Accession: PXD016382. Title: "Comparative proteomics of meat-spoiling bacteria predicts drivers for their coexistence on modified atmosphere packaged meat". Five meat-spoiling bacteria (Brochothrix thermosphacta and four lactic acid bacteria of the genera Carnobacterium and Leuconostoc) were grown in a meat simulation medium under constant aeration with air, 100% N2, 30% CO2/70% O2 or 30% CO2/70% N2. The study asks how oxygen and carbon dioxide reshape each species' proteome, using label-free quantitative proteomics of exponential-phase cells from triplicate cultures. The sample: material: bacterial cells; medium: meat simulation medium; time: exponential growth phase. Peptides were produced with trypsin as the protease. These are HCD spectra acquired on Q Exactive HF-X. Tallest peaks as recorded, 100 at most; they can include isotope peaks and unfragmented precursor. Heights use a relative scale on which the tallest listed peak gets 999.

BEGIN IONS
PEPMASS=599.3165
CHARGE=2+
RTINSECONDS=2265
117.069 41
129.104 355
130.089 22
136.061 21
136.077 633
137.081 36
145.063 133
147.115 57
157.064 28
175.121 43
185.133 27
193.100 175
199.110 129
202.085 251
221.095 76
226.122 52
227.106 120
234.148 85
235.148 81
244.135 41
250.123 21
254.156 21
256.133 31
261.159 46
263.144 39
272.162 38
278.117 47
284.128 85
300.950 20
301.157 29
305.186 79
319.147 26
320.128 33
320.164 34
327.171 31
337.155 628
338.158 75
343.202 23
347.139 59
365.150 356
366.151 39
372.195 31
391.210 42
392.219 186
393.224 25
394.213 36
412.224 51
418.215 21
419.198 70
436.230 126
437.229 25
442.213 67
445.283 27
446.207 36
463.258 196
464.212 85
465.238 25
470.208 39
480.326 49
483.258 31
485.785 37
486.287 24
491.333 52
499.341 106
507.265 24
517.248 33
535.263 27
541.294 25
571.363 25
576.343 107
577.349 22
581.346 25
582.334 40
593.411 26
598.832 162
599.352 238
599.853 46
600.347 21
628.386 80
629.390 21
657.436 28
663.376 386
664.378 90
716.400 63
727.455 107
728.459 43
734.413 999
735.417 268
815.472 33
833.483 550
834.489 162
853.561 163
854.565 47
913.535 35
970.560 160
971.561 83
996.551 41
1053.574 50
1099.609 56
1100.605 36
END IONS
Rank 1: SGGYVASIASASK - 0.99
Modifications: none; Elemental formula: C51H84N14O19; Precursor error: +12.3 ppm; Protein's organism: Leuconostoc gasicomitatum; Residues whose order the peaks leave open: S1-G2
Fragment ions:
117.069 a2
129.104 y1-H2O
130.089 y1-NH3
136.077 imm Y
137.081 imm Y iso1
145.063 b2
147.115 y1
193.100 int(GY-CO)
202.085 b3
221.095 int(GY)
234.148 y2
235.148 int(YV-CO)
254.156 int(ASI-H2O)
263.144 int(YV)
272.162 int(ASI)
278.117 int(GGY)
305.186 y3
320.164 int(GYV)
337.155 a4
338.158 a4 iso1
343.202 int(ASIA)
347.139 b4-H2O
365.150 b4
366.151 b4 iso1
392.219 y4
393.224 y4 iso1
446.207 b5-H2O
463.258 y5
507.265 a6
517.248 b6-H2O
535.263 b6
576.343 y6
577.349 y6 iso1
663.376 y7
664.378 y7 iso1
716.400 y8-H2O
734.413 y8
735.417 y8 iso1
815.472 y9-H2O
833.483 y9
834.489 y9 iso1
996.551 y10
1053.574 y11